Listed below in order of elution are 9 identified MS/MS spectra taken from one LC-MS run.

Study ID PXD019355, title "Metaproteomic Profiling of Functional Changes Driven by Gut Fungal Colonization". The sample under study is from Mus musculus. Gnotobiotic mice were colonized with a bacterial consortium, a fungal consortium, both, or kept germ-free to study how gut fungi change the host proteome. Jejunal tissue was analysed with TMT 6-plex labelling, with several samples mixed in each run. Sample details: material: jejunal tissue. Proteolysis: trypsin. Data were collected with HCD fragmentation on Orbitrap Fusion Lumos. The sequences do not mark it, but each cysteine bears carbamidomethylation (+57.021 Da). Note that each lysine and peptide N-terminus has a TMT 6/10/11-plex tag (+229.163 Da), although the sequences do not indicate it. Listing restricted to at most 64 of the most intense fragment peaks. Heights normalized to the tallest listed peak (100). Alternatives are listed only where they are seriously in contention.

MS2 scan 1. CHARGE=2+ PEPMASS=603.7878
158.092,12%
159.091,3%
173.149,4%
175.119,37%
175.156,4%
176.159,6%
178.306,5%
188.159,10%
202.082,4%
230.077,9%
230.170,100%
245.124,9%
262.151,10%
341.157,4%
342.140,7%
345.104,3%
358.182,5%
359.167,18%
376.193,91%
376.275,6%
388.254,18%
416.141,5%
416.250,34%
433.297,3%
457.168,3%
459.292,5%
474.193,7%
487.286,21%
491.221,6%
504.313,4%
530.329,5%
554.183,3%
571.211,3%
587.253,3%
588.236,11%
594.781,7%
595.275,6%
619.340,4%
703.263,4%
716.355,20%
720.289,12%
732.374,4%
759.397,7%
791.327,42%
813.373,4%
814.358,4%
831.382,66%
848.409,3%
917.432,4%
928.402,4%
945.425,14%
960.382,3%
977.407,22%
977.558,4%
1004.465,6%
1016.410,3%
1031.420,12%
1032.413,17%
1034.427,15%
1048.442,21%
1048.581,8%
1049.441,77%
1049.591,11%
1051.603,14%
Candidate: WADNDNSR
Match probability: 0.99
Mass error: -1.5 ppm; Explained intensity: 67%; Protein match: Glutamyl aminopeptidase (Enpep, P16406); Precursor neutral mass: 1205.561 Da; Order taken from the database: D3-N4
Fragment matches:
- y1-NH3, 158.09
- immonium W, 159.09
- y1, 175.12
- int. NS, 202.08
- int. DN, 230.08
- cleaved tag, 230.17
- y2-NH3, 245.12
- y2, 262.15
- int. DND, 345.10
- y3-H2O, 358.18
- y3-NH3, 359.17
- y3, 376.19
- a1, 388.25
- int. ADND, 416.14
- b1, 416.25
- a2, 459.29
- y4-NH3, 474.19
- b2, 487.29
- y4, 491.22
- y5-H2O, 587.25
- y5-NH3, 588.24
- precursor-H2O 2+, 594.78
- precursor-NH3 2+, 595.28
- y6-NH3, 703.26
- b4, 716.36
- y6, 720.29
- y7, 791.33
- b5-H2O, 813.37
- b5-NH3, 814.36
- b5, 831.38
- a6, 917.43
- b6-NH3, 928.40
- b6, 945.43

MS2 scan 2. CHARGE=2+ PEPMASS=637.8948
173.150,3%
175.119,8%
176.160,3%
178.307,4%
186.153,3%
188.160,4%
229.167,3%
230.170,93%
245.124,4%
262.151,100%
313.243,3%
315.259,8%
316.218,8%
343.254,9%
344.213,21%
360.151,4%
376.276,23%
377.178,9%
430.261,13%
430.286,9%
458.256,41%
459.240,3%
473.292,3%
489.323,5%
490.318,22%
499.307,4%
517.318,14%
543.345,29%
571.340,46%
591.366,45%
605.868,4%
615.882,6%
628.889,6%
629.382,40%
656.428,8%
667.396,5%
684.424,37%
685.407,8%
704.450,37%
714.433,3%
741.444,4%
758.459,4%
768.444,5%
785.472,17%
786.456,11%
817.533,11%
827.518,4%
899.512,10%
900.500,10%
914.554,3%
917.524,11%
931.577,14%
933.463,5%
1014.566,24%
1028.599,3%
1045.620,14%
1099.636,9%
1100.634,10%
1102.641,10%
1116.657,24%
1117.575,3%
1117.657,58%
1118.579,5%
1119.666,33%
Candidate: NNLLTNK
Match probability: 0.99
Mass error: -0.7 ppm; Explained intensity: 54%; Protein match: Guanine deaminase (Gda, Q9R111); Precursor neutral mass: 1273.775 Da; Order taken from the database: none
Fragment matches:
- cleaved tag, 230.17
- a1, 316.22
- b1, 344.21
- y1, 376.28
- a2, 430.26
- b2, 458.26
- y2-NH3, 473.29
- y2, 490.32
- a3, 543.35
- b3, 571.34
- y3, 591.37
- precursor-H2O 2+, 628.89
- precursor-NH3 2+, 629.38
- a4, 656.43
- b4-NH3, 667.40
- b4, 684.42
- y4, 704.45
- b5-NH3, 768.44
- b5, 785.47
- y5, 817.53
- b6, 899.51
- y6-NH3, 914.55
- y6, 931.58

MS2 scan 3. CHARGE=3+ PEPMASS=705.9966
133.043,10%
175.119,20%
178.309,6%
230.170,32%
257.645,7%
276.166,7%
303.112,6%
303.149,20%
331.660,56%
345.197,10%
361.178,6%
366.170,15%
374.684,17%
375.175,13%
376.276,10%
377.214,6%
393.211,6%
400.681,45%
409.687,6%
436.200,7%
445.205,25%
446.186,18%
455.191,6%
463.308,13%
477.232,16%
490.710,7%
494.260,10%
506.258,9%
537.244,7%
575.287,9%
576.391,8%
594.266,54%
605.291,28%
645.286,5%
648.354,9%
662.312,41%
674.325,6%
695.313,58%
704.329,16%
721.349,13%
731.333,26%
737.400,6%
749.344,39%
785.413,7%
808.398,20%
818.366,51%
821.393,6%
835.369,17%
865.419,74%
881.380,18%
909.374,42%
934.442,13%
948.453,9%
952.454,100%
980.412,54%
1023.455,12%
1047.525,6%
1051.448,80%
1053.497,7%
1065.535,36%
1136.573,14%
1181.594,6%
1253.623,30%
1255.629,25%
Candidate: SCQGSCAALSGLTGCTTR
Match probability: 0.99
Mass error: -1.4 ppm; Explained intensity: 62%; Protein match: Mucin-2 (Fcgbp, E9Q9C6); Precursor neutral mass: 2114.968 Da; Order taken from the database: S1-C2
Fragment matches:
- immonium C(cam), 133.04
- y1, 175.12
- cleaved tag, 230.17
- y2, 276.17
- int. CAA, 303.11
- y3, 377.21
- b2, 477.23
- y4, 537.24
- y5, 594.27
- b3, 605.29
- b4-NH3, 645.29
- b4, 662.31
- y6, 695.31
- a5, 721.35
- b5-H2O, 731.33
- b5, 749.34
- y7, 808.40
- y8, 865.42
- a6, 881.38
- b6, 909.37
- y9-H2O, 934.44
- y9, 952.45
- b7, 980.41
- a8, 1023.46
- y10-H2O, 1047.53
- b8, 1051.45
- y10, 1065.54
- y11, 1136.57

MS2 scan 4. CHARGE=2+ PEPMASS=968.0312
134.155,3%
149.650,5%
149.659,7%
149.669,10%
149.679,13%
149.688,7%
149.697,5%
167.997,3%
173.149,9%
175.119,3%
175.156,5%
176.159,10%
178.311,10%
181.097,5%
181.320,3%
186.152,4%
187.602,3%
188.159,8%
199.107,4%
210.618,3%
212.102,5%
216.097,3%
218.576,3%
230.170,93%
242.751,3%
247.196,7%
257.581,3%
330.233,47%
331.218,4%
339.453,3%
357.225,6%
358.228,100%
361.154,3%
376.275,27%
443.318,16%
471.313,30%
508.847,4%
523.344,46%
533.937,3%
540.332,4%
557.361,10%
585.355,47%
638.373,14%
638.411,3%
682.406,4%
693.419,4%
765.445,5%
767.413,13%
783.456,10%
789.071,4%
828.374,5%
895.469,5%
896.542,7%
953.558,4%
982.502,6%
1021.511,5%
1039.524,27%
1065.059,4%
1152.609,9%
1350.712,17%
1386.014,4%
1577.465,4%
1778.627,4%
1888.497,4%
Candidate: QINPTLGSQEDFK
Match probability: 0.99
Mass error: -1.9 ppm; Explained intensity: 75%; Protein match: Amino acid transporter heavy chain SLC3A2 (Slc3a2, P10852); Precursor neutral mass: 1934.048 Da; Order taken from the database: none
Fragment matches:
- int. PT-H2O, 181.10
- int. PT, 199.11
- int. NP, 212.10
- int. SQ, 216.10
- cleaved tag, 230.17
- a1, 330.23
- b1, 358.23
- y1, 376.28
- a2, 443.32
- b2, 471.31
- y2, 523.34
- a3, 557.36
- b3, 585.36
- y3, 638.37
- b4, 682.41
- b5-H2O, 765.45
- y4, 767.41
- b5, 783.46
- y5, 895.47
- b6, 896.54
- b7, 953.56
- y6, 982.50
- y7-H2O, 1021.51
- y7, 1039.52
- y8, 1152.61
- y10, 1350.71

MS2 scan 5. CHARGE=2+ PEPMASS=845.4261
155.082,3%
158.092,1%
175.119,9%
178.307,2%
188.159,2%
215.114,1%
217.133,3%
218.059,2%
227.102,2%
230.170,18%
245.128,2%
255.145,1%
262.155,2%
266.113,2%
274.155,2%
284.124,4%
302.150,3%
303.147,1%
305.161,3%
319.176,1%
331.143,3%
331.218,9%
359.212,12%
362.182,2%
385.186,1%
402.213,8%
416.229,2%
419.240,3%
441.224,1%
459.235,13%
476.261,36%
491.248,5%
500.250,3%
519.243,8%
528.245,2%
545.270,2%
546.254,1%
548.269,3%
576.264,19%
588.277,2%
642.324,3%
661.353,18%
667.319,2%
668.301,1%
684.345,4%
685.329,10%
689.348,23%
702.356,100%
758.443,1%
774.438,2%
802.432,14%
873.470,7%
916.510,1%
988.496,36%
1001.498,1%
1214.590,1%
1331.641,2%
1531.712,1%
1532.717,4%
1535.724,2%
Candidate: ECGILADPEGPFR
Match probability: 0.99
Mass error: -1.1 ppm; Explained intensity: 90%; Protein match: Mucin-2 (Fcgbp, E9Q9C6); Precursor neutral mass: 1688.838 Da; Order taken from the database: P8-E9, P11-F12
Fragment matches:
- int. GP, 155.08
- y1-NH3, 158.09
- y1, 175.12
- int. PF-CO, 217.13
- int. CG, 218.06
- int. PE, 227.10
- cleaved tag, 230.17
- int. PF, 245.13
- int. ADP, 284.12
- int. GPF, 302.15
- y2-NH3, 305.16
- int. CGI, 331.14
- a1, 331.22
- b1, 359.21
- y3-NH3, 402.21
- y3, 419.24
- y4-NH3, 459.24
- y4, 476.26
- a2, 491.25
- b2, 519.24
- int. PEGPF, 528.25
- a3, 548.27
- b3, 576.26
- y5-NH3, 588.28
- a4, 661.35
- y6-H2O, 684.35
- y6-NH3, 685.33
- b4, 689.35
- y6, 702.36
- a5, 774.44
- b5, 802.43
- b6, 873.47
- b7, 988.50
- y9, 1001.50
- b9, 1214.59
- y12, 1331.64

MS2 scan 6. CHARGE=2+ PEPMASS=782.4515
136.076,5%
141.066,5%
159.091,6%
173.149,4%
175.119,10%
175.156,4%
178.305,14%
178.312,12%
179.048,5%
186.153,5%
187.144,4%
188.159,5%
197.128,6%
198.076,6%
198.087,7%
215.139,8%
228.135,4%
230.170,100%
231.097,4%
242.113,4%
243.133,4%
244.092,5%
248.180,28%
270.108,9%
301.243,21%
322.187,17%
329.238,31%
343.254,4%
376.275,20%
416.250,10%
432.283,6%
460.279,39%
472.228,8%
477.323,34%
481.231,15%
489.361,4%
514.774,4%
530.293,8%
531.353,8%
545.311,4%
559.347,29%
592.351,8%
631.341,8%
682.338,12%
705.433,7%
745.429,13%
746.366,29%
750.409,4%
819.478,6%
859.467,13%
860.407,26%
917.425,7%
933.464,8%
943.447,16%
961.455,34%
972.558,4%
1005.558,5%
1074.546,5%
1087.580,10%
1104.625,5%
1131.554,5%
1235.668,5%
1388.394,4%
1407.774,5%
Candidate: VMVWNLDTK
Match probability: 0.99
Mass error: -0.8 ppm; Explained intensity: 49%; Protein match: Coronin-2A (Coro2a, Q8C0P5); Precursor neutral mass: 1562.888 Da; Order taken from the database: none
Fragment matches:
- immonium W, 159.09
- cleaved tag, 230.17
- a1, 301.24
- b1, 329.24
- y1, 376.28
- a2, 432.28
- b2, 460.28
- y2, 477.32
- a3, 531.35
- b3, 559.35
- y3, 592.35
- y4, 705.43
- b4, 745.43
- y5, 819.48
- b5, 859.47
- b6, 972.56
- y6, 1005.56
- b7, 1087.58
- y7, 1104.63
- y8, 1235.67

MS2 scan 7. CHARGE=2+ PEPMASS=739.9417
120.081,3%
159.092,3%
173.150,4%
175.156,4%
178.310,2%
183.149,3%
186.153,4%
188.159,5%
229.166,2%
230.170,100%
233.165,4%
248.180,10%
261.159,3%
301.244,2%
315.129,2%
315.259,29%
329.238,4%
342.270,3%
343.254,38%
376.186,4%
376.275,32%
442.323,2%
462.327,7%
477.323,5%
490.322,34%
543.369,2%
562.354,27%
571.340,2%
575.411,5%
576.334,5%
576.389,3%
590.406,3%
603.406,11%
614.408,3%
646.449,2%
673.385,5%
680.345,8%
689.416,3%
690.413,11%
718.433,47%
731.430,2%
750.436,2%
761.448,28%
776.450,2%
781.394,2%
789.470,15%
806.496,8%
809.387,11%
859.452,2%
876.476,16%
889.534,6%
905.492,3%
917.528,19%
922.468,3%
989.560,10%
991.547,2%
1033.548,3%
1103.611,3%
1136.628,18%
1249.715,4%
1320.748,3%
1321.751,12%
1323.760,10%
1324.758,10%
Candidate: IFIDAQWK
Match probability: 0.99
Mass error: -0.7 ppm; Explained intensity: 75%; Protein match: UDP-glucuronosyltransferase 1A7 (Ugt1a7, Q6ZQM8); Precursor neutral mass: 1477.869 Da; Order taken from the database: none
Fragment matches:
- immonium F, 120.08
- immonium W, 159.09
- cleaved tag, 230.17
- int. FI-CO, 233.17
- int. FI, 261.16
- int. DAQ, 315.13
- a1, 315.26
- b1, 343.25
- int. FID, 376.19
- y1, 376.28
- a2, 462.33
- b2, 490.32
- y2, 562.35
- a3, 575.41
- b3, 603.41
- y3-NH3, 673.39
- y3, 690.41
- b4, 718.43
- precursor-NH3 2+, 731.43
- y4, 761.45
- b5, 789.47
- y5-NH3, 859.45
- y5, 876.48
- a6, 889.53
- b6, 917.53
- y6, 989.56
- b7, 1103.61
- y7, 1136.63
Probable co-eluting peptide: AAFGLSEAGFNTACLTK (3+), giving y2 477.32, b4 576.33, y3 590.41, b5 689.42, y4 750.44, b6 776.45, b7 905.49, b9 1033.55

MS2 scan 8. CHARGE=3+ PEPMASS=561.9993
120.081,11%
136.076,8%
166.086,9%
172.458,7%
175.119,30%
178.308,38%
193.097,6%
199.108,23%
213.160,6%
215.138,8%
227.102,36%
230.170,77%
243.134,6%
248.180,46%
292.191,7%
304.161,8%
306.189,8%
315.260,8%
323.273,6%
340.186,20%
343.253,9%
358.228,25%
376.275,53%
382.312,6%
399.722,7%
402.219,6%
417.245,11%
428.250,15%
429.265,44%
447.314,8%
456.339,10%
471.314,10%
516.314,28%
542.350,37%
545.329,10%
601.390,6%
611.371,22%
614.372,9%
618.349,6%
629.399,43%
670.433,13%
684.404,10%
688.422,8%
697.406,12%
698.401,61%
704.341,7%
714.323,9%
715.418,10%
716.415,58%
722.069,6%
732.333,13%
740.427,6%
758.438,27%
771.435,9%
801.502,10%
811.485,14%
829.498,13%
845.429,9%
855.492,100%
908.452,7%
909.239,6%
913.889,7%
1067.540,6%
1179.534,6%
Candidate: QALSSLPEIVLER
Match probability: 0.99
Mass error: -0.5 ppm; Explained intensity: 64%; Protein match: NACHT, LRR and PYD domains-containing protein 6 (Nlrp6, Q91WS2); Precursor neutral mass: 1682.976 Da; Order taken from the database: none
Fragment matches:
- y1, 175.12
- int. PE-CO, 199.11
- int. IV, 213.16
- int. EI-CO, 215.14
- int. PE, 227.10
- cleaved tag, 230.17
- int. EI, 243.13
- y2, 304.16
- int. LPE, 340.19
- b1, 358.23
- y3, 417.25
- y7 2+, 428.25
- b2, 429.27
- y4, 516.31
- b3, 542.35
- b4-H2O, 611.37
- y5, 629.40
- a5, 688.42
- b5-H2O, 698.40
- b5, 716.42
- y6-H2O, 740.43
- y6, 758.44
- a6, 801.50
- b6-H2O, 811.49
- b6, 829.50
- y7, 855.49

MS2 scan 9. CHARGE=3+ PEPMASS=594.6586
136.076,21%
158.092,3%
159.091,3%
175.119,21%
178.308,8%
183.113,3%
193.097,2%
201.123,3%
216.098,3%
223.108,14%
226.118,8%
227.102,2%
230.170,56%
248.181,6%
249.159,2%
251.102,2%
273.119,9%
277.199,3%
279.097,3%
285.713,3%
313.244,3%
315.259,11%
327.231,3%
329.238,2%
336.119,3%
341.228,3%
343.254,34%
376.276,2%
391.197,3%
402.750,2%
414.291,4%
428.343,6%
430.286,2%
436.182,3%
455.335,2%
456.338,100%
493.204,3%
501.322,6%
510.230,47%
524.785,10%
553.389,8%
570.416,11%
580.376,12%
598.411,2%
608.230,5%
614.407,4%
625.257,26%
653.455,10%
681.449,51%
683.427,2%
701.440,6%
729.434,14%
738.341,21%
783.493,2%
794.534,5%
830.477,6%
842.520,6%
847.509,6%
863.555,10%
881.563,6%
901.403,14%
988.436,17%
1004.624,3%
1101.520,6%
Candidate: LLPQLSYLDGYDR
Match probability: 0.99
Mass error: -1.3 ppm; Explained intensity: 78%; Protein match: Acidic leucine-rich nuclear phosphoprotein 32 family member B (Anp32b, Q9EST5); Precursor neutral mass: 1780.954 Da; Order taken from the database: G10-D12
Fragment matches:
- immonium Y, 136.08
- y1-NH3, 158.09
- y1, 175.12
- int. LS-H2O, 183.11
- int. LS, 201.12
- int. SY-CO, 223.11
- int. PQ, 226.12
- cleaved tag, 230.17
- int. SY, 251.10
- y2-NH3, 273.12
- int. YD, 279.10
- a1, 315.26
- int. DGY, 336.12
- b1, 343.25
- a2, 428.34
- y3-NH3, 436.18
- b2, 456.34
- y4-NH3, 493.20
- y4, 510.23
- b3, 553.39
- y5-NH3, 608.23
- y5, 625.26
- a4, 653.46
- b4, 681.45
- y6, 738.34
- b5, 794.53
- b6-H2O, 863.56
- b6, 881.56
- y7, 901.40
- y8, 988.44
- y9, 1101.52